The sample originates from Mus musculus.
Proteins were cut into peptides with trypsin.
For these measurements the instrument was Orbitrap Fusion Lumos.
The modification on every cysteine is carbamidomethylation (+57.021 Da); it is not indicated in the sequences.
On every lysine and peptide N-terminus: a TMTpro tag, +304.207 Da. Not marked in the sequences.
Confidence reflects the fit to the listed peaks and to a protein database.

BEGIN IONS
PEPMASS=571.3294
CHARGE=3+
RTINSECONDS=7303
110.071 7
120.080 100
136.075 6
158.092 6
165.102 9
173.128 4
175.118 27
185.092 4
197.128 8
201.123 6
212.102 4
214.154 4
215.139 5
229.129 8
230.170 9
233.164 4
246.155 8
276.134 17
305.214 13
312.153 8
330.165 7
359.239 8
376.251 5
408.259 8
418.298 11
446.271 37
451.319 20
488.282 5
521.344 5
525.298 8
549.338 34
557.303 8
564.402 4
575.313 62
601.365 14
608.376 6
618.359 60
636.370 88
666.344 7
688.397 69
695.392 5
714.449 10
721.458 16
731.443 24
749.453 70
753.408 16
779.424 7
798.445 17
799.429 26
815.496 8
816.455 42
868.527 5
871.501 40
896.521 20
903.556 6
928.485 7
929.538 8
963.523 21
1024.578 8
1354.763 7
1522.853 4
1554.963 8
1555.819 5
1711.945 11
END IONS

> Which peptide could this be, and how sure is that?
MISLFQIESLAR
Probability correct: 99%

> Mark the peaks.
immonium F at 120.080, b3 at 636.370, b4 at 749.453, y6 at 688.397, y5 at 575.313, b3-H2O at 618.359, y7 at 816.455, y4 at 446.271, b2 at 549.338, y1 at 175.118, y7-NH3 at 799.429, b4-H2O at 731.443, y8 at 963.523, b5 at 896.521, FQ internal at 276.134, y7-H2O at 798.445, a4 at 721.458, intact tag at 305.214, y2 at 246.155, y2-NH3 at 229.129, y3 at 359.239, a1 at 408.259, b6 at 1024.578, IES-H2O internal at 312.153, y5-H2O at 557.303, IES internal at 330.165, a3 at 608.376, y1-NH3 at 158.092, IS internal at 201.123, a2 at 521.344, a5 at 868.527, IS-CO internal at 173.128

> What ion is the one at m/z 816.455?
m/z: 816.455 | Ion: y7 | Description: the last 7 residues (QIESLAR), charge 1+

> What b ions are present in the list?
b2, b3, b4, b5 and b6.